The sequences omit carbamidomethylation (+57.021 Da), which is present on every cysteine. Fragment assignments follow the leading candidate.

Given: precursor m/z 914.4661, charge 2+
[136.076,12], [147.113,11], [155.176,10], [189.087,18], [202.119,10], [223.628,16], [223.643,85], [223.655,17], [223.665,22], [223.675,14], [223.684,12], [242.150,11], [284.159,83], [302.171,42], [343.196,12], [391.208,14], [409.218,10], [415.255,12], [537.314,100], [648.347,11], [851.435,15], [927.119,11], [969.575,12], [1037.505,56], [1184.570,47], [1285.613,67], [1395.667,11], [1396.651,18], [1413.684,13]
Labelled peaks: 147.113 = y1 | 189.087 = b2 | 242.150 = int(IQ) | 284.159 = b3-H2O | 302.171 = b3 | 343.196 = int(IQT) | 391.208 = int(PGVH) | 415.255 = b4 | 537.314 = y5 | 648.347 = y6-NH3 | 851.435 = y8 | 1037.505 = y10 | 1184.570 = y11 | 1285.613 = y12 | 1395.667 = y13-H2O | 1396.651 = y13-NH3 | 1413.684 = y13
Top hit: TSIIQTFGEGEQPGVHK, probability 0.99
Calculated monoisotopic mass: 1826.9163 Da
Mass error: +0.7 ppm
Intensity explained: 70%
Backbone bonds with an ion: 9 of 16
Protein match: ABC transporter G family member 36 (KK1_000322, A0A151SHB4)
Protein positions: 59-75
Organism: Cajanus cajan
Precursor neutral mass: 1826.918 Da

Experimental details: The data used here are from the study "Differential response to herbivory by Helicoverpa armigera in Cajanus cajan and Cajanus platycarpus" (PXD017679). The sample was obtained from Cajanus cajan. Conditions of this sample: material: leaf. Digestion protease: trypsin. The measurements were made on Q Exactive HF.